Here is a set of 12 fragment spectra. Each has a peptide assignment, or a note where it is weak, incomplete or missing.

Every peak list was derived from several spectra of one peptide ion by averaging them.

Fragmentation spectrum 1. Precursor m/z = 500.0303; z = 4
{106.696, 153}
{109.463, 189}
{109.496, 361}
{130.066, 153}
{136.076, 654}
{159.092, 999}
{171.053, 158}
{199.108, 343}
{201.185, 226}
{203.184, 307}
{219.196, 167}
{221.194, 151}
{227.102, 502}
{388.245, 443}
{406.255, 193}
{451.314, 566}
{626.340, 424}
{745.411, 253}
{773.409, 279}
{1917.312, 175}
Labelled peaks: y1 +K[+304.2054] (451.314) | b1 +[+304.2054]-T (406.255) | b3 +YG (626.340) | b4 +F (773.409) | a4 (745.411) | int. TP (199.108) | int. PE (227.102) | imm(Y) (136.076) | imm(W) (159.092)
Peptide: [+304.2054]-TYGFLTPEFWK[+304.2054]
How sure: 90%
Other candidates: none in contention

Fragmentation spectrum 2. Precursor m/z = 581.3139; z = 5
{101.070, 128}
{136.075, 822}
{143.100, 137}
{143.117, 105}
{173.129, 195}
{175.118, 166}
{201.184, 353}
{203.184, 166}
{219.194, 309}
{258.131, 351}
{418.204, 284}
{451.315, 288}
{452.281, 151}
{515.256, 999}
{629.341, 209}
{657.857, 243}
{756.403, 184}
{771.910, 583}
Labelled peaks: y1 +R (175.118) | y4 +GGE (418.204) | y5 +P (515.256) | y5^2 (258.131) | y7 +QL (756.403) | b1 +[+304.2054]-F (452.281) | b5^2 (629.341) | b6^2 +G (657.857) | b8^2 +ID (771.910) | imm(Q) (101.070) | imm(Y) (136.075)
Peptide: [+304.2054]-FK[+304.2054]EEDGIDYAAVTVQLPGGER
How sure: 90%
Other candidates: none in contention

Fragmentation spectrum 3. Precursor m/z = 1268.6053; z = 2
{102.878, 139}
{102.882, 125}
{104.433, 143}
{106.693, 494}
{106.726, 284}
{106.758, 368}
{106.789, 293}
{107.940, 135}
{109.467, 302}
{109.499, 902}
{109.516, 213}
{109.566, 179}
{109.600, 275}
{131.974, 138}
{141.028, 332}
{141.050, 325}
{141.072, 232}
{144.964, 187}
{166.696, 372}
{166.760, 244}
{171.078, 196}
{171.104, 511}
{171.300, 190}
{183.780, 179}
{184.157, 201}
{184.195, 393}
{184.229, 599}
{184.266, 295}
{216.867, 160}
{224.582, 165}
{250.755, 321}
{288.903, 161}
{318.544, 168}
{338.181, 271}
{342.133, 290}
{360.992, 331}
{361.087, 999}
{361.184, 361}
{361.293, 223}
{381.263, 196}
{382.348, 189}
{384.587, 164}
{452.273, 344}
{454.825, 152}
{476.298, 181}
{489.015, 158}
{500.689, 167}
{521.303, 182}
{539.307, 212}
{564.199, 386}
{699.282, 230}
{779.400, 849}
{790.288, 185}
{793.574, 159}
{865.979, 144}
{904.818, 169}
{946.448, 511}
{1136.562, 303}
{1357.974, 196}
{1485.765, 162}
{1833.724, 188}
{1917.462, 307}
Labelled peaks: y2 +YR (338.181) | y6 (779.400) | y9 +LED (1136.562) | b1 +[+304.2054]-F (452.273) | b2 +S (539.307) | b5 +YED (946.448) | b2-H2O (521.303)
Peptide: [+304.2054]-FSYEDIPEDLEDLAQEYR
How sure: 90%
Other candidates: none in contention
Organism: Arabidopsis thaliana

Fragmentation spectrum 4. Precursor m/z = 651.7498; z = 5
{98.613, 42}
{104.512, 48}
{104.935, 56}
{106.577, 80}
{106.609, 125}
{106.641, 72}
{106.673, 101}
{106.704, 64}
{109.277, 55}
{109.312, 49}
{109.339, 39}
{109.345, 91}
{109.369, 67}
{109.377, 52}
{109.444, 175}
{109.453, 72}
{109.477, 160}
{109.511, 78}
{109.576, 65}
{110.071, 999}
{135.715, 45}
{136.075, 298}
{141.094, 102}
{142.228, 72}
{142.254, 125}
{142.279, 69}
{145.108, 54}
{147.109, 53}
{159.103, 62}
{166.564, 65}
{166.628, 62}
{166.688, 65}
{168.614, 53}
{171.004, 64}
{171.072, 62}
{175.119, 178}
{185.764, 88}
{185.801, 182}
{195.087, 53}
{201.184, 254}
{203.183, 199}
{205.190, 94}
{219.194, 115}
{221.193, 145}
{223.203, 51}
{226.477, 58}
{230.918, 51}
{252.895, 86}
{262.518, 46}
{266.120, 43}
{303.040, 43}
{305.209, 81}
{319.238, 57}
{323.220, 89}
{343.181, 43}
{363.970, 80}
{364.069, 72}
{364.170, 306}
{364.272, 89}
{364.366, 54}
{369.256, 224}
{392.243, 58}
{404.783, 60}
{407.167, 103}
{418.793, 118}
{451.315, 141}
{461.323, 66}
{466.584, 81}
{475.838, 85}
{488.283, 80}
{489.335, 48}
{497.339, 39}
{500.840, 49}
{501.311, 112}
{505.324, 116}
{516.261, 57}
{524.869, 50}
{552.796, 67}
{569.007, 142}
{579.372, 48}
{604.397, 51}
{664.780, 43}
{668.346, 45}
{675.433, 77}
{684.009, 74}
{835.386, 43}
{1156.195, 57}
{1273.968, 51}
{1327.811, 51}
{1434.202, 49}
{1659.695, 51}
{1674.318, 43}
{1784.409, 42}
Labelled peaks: y1 +K[+304.2054] (451.315) | y2 +Q (579.372) | b1 +[+304.2054]-S (392.243) | b2 +L (505.324) | b3 +V (604.397) | b4 +A (675.433) | b6^2 +YH (488.283) | b7^2 +E (552.796) | b10^3 +VGH (466.584) | int. GHA (266.120) | int. PGHD (407.167) | imm(H) (110.071) | imm(Y) (136.075) | whole tag (305.209)
Peptide: [+304.2054]-SLVAYHEVGHAVC[+57.0215]GTLTPGHDAVQK[+304.2054]
How sure: 90%
Other candidates: none in contention
Organism: Arabidopsis thaliana

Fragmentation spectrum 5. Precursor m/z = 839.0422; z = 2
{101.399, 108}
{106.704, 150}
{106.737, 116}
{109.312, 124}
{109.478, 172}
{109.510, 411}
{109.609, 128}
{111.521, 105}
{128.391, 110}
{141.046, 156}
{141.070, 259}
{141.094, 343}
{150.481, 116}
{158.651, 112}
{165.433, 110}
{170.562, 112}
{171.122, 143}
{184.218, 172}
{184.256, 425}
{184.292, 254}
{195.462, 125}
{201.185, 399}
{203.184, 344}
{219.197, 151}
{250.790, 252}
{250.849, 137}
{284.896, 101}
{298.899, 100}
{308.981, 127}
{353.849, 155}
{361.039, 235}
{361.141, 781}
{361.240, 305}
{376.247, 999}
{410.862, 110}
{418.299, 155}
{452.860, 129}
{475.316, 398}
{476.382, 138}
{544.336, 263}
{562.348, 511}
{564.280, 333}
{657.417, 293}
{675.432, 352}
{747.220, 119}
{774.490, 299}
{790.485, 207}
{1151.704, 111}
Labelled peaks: y4 (790.485) | b1 +[+304.2054]-A (376.247) | b2 +V (475.316) | b3 +S (562.348) | b4 +L (675.432) | b5 +V (774.490) | b3-H2O (544.336) | b4-H2O (657.417)
Peptide: [+304.2054]-AVSLVLPQ[+0.9840]LK[+304.2054]
How sure: 99%
Other candidates: none in contention
Organism: Arabidopsis thaliana

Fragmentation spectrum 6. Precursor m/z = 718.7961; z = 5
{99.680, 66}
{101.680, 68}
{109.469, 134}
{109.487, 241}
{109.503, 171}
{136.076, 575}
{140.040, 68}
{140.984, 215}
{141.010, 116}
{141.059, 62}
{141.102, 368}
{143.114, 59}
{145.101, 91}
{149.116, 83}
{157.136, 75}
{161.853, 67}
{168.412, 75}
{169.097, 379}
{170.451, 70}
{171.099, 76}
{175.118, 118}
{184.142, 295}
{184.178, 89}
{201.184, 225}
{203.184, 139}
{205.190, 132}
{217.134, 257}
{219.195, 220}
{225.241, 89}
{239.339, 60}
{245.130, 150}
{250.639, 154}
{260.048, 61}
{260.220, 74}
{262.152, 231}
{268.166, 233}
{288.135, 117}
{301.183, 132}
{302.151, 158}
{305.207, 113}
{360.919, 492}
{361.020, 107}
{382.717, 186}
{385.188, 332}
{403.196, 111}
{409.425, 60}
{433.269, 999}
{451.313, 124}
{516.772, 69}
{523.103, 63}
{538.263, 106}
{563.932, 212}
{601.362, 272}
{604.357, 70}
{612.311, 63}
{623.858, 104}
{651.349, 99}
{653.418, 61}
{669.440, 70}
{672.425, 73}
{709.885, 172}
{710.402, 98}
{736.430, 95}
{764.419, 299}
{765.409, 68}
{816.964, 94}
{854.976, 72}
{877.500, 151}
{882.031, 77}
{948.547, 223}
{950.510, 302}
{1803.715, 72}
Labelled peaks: y1 +R (175.118) | y2 +S (262.152) | y4 +FE (538.263) | y5 +I (651.349) | y7^2 +YK[+304.2054] (623.858) | y9^2 +GD (709.885) | y14^2 (950.510) | b1 +[+304.2054]-Q (433.269) | b3 +PA (601.362) | b4 +Y (764.419) | b5 +L (877.500) | b6 +A (948.547) | a4 (736.430) | int. VPA (268.166) | int. PFG (302.151) | int. PFGT (403.196) | imm(Y) (136.076) | whole tag (305.207) | b4 iso1 (765.409)
Peptide: [+304.2054]-QPAYLALQPFGTVPAVVDGDYK[+304.2054]IFESR
How sure: 90%
Other candidates: none in contention
Organism: Arabidopsis thaliana

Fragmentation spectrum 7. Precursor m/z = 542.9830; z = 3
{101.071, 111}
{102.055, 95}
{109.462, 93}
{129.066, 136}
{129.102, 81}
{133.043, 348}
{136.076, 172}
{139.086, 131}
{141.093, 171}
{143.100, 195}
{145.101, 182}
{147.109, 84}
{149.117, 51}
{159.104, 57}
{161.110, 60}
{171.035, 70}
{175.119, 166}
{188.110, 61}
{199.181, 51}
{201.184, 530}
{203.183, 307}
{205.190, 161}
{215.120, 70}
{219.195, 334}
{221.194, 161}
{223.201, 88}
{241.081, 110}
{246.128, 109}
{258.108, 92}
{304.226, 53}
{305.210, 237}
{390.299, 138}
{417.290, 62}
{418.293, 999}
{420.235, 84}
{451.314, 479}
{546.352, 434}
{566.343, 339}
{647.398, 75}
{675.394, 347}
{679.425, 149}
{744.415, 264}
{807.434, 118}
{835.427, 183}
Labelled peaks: y1 +K[+304.2054] (451.314) | y2 +D (566.343) | y3 +I (679.425) | b1 +[+304.2054]-I (418.293) | b2 +Q (546.352) | b3 +E (675.394) | b4 +C[+57.0215] (835.427) | a1 (390.299) | a3 (647.398) | a4 (807.434) | imm(Q) (101.071) | imm(E) (102.055) | imm(C(cam)) (133.043) | whole tag (305.210)
Peptide: [+304.2054]-IQEC[+57.0215]IIDK[+304.2054]
How sure: 99%
Other candidates: none in contention
Organism: Arabidopsis thaliana

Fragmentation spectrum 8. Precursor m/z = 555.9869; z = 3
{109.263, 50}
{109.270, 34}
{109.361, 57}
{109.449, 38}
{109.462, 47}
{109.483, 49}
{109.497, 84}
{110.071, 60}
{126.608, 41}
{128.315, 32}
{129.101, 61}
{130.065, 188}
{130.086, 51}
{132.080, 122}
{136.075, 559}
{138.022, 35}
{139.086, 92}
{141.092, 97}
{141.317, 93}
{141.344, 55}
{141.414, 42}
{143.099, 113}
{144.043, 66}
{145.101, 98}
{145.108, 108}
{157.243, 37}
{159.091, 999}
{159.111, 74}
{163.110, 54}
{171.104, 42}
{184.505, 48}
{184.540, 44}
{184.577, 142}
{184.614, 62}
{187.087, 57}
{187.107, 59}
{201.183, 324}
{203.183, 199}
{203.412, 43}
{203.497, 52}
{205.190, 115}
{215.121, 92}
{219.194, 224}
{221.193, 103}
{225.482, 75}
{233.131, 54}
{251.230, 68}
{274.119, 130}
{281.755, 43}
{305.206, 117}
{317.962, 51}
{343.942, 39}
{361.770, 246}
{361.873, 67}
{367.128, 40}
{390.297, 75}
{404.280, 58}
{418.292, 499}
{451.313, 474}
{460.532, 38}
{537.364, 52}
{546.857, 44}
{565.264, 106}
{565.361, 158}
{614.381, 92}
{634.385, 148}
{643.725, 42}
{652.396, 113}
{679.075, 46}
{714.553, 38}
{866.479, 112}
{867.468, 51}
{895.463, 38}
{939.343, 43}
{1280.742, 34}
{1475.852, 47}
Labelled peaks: y1 +K[+304.2054] (451.313) | y2 +Y (614.381) | b1 +[+304.2054]-L (418.292) | b2 +F (565.361) | b3 +S (652.396) | b5 +VD (866.479) | b3-H2O (634.385) | a1 (390.297) | a2 (537.364) | imm(Y) (136.075) | imm(W) (159.091) | whole tag (305.206)
Peptide: [+304.2054]-LFSVDWYK[+304.2054]
How sure: 99%
Other candidates: none in contention
Organism: Arabidopsis thaliana

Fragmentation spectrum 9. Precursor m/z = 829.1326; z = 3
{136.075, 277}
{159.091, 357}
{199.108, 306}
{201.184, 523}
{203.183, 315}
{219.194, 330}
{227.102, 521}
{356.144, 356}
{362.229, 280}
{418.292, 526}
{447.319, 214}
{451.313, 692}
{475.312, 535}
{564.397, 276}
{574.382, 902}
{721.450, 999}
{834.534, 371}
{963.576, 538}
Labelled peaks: y1 +K[+304.2054] (451.313) | y2 +L (564.397) | b1 +[+304.2054]-G (362.229) | b2 +L (475.312) | b3 +V (574.382) | b4 +F (721.450) | b5 +I (834.534) | b6 +E (963.576) | a2 (447.319) | int. PE-CO (199.108) | int. PE (227.102) | int. PEE (356.144)
Peptide: [+304.2054]-GLVFIEMASPEEAATALK[+304.2054]
How sure: 90%
Other candidates: none in contention

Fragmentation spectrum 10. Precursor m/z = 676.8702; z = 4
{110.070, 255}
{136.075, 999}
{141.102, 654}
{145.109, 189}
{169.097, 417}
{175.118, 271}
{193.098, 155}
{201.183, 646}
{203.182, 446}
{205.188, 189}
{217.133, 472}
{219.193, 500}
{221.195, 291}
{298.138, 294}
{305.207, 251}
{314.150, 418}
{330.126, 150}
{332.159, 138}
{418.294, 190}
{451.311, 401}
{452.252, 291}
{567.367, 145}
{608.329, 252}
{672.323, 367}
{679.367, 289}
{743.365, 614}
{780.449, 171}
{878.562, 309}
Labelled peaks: y1 +R (175.118) | y5 (878.562) | y8^2 +AAI (567.367) | y12^2 (780.449) | b1 +[+304.2054]-M[+15.9949] (452.252) | b3 +GY (672.323) | b4 +A (743.365) | b3-CH4SO (608.329) | b4-CH4SO (679.367) | int. PAE (298.138) | int. AEE (330.126) | int. YAP (332.159) | imm(Y) (136.075) | whole tag (305.207)
Peptide: [+304.2054]-M[+15.9949]GYAPFSAPAEEAAISALK[+304.2054]R
How sure: 90%
Other candidates: none in contention
Organism: Arabidopsis thaliana

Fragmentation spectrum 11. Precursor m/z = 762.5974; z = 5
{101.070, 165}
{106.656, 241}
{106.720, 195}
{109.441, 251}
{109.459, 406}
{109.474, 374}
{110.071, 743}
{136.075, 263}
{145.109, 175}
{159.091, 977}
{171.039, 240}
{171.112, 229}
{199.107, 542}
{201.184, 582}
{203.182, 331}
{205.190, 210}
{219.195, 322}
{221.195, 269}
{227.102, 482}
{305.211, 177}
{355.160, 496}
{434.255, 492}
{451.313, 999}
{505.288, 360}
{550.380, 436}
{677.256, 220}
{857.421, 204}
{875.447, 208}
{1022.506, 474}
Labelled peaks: y1 +K[+304.2054] (451.313) | y2 +V (550.380) | b1 +[+304.2054]-E (434.255) | b2 +A (505.288) | b6 (875.447) | b7 +F (1022.506) | b6-H2O (857.421) | int. GI (171.112) | int. PT (199.107) | int. PE (227.102) | int. PEQ (355.160) | imm(Q) (101.070) | imm(H) (110.071) | imm(W) (159.091) | whole tag (305.211)
Peptide: [+304.2054]-EAPEGSFILLHGC[+57.0215]AHNPTGIDPTPEQWVK[+304.2054]
How sure: 60%
Other candidates: none in contention

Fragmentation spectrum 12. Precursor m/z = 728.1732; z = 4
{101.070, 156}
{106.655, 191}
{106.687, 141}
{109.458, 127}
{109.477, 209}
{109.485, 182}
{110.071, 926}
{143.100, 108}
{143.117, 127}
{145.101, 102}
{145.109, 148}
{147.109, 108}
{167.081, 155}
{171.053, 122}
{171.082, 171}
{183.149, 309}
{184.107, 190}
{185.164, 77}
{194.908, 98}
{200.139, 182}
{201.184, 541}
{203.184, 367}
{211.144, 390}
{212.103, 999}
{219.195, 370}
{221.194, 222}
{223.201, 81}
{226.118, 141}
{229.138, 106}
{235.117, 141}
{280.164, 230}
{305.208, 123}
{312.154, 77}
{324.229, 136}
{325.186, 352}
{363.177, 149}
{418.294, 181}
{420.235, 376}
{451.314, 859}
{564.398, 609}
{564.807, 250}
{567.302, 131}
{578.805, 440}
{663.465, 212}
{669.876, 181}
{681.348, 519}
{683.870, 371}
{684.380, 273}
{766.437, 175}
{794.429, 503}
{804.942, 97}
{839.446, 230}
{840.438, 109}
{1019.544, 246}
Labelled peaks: y1 +K[+304.2054] (451.314) | y2 +I (564.398) | y3 +V (663.465) | b1 +[+304.2054]-D (420.235) | b2 +F (567.302) | b3 +N (681.348) | b4 +L (794.429) | b6 +PQ (1019.544) | b7^2 +H (578.805) | b9^2 +PL (683.870) | b11^2 +IE (804.942) | b12-H2O^2 (839.446) | a4 (766.437) | int. PLI (324.229) | int. NLP (325.186) | int. PQH (363.177) | imm(Q) (101.070) | imm(H) (110.071) | whole tag (305.208) | b9^2 iso1 (684.380)
Peptide: [+304.2054]-DFNLPQHPLIESVPNLQVIK[+304.2054]
How sure: 99%
Other candidates: none in contention
Organism: Arabidopsis thaliana

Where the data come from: Sample organism: Arabidopsis thaliana. Fragmentation | HCD.